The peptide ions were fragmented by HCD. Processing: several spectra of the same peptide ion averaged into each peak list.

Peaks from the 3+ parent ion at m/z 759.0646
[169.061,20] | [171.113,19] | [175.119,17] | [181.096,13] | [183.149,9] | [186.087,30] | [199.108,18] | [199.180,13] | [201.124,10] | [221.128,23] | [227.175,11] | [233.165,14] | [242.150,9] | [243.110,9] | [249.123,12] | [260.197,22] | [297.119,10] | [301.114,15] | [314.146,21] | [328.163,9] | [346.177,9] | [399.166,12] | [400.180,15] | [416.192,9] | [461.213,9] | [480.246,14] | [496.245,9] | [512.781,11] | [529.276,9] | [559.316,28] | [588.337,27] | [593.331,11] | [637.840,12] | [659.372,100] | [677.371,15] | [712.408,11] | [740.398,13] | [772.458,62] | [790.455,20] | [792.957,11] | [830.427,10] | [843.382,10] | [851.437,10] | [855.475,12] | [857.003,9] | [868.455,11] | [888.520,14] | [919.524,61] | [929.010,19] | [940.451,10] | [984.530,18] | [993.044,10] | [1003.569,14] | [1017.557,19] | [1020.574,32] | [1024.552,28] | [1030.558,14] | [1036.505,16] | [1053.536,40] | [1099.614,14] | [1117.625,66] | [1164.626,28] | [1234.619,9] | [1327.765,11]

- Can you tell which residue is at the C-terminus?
  K = lysine.

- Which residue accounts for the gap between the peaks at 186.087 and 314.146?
  A residue mass of 128.059, that of glutamine (Q), matches the observed gap of 128.059.

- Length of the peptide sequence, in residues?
  Residues: 20.

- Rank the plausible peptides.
  ANQFLGM[Carbamidomethyl]EPLPTFIANDVIK
Assignment confidence: probable, 90%
Alternative assignments: ANQFLGME[Carbamidomethyl]PLPTFIANDVIK (outside chance, 5%)
The peaks do not settle the modification site.

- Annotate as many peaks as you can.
  169.061 (b2-NH3), 171.113 (int. LG), 181.096 (int. PT-H2O), 186.087 (b2), 199.108 (int. PT), 221.128 (int. TF-CO), 243.110 (int. NQ), 249.123 (int. TF), 260.197 (y2), 297.119 (b3-NH3), 301.114 (int. AND), 314.146 (b3), 328.163 (int. PTF-H2O), 346.177 (int. PTF), 400.180 (int. ANDV), 461.213 (b4), 559.316 (y10^2+), 588.337 (y5), 659.372 (y6), 772.458 (y7), 919.524 (y8), 1020.574 (y9), 1099.614 (y10-H2O), 1117.625 (y10), 1327.765 (y12)

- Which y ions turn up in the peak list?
  y2, y5, y6, y7, y8, y9, y10 and y12.